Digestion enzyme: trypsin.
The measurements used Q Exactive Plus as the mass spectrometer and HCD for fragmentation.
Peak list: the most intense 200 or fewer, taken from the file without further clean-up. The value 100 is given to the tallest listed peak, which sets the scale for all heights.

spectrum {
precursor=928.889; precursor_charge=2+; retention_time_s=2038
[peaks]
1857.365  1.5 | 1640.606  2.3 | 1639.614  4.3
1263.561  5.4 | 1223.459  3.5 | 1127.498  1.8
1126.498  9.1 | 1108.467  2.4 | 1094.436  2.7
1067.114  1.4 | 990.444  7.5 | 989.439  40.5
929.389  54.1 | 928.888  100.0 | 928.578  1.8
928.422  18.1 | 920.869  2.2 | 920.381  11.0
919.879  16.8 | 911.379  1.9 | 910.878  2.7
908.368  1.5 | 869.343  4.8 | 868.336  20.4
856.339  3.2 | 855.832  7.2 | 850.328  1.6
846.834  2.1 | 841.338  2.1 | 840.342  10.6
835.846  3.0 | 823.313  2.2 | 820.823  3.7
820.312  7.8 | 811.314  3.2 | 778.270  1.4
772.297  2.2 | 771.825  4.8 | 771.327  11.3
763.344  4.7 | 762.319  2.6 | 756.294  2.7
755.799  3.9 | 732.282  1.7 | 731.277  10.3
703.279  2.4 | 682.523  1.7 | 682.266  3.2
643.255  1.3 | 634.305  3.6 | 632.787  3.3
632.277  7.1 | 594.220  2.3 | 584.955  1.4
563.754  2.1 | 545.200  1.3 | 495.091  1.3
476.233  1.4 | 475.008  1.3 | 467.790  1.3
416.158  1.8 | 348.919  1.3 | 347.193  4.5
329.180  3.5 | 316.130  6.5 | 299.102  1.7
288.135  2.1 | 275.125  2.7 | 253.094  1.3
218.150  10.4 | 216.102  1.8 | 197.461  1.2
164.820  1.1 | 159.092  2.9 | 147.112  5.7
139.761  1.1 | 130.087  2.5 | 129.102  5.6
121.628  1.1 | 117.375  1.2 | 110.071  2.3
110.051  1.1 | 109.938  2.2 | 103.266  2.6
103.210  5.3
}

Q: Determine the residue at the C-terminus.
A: Lysine, symbol K.

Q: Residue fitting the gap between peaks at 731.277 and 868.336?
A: gap=137.059; residue=histidine (H); residue mass=137.059

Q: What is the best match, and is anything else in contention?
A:
1. WEYDHHPEEGTEEAK (99%)

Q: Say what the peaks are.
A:
110.071,imm. H
129.102,y1-H2O+
130.087,y1-NH3+
147.112,y1+
159.092,imm. W
218.150,y2+
253.094,DH internal
275.125,HH internal
288.135,a2+
316.130,b2+
329.180,y3-H2O+
347.193,y3+
416.158,YDH internal
476.233,y4+
545.200,EYDH internal
563.754,y10++
594.220,b4+
632.277,y11++
634.305,y6+
643.255,PEEGTE internal
682.266,b11-H2O++
703.279,a5+
731.277,b5+
732.282,b5+ isotope
755.799,b12++
756.294,b12++ isotope
762.319,y13-H2O++
763.344,y7+
771.327,y13++
771.825,y13++ isotope
811.314,b13-H2O++
820.312,b13++
835.846,y14++
840.342,a6+
841.338,a6+ isotope
846.834,b14-H2O++
850.328,b6-H2O+
855.832,b14++
856.339,b14++ isotope
868.336,b6+
869.343,b6+ isotope
919.879,precursor-H2O++
920.381,precursor-H2O++ isotope
928.888,precursor++
929.389,precursor++ isotope
989.439,y9+
990.444,y9+ isotope
1094.436,b8+
1108.467,y10-H2O+
1126.498,y10+
1127.498,y10+ isotope
1223.459,b9+
1263.561,y11+
1639.614,b13+
1640.606,b13+ isotope

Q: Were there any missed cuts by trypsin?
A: Zero missed sites.

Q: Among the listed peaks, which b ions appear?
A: b2, b4, b5, b6, b8, b9, b12, b13 and b14.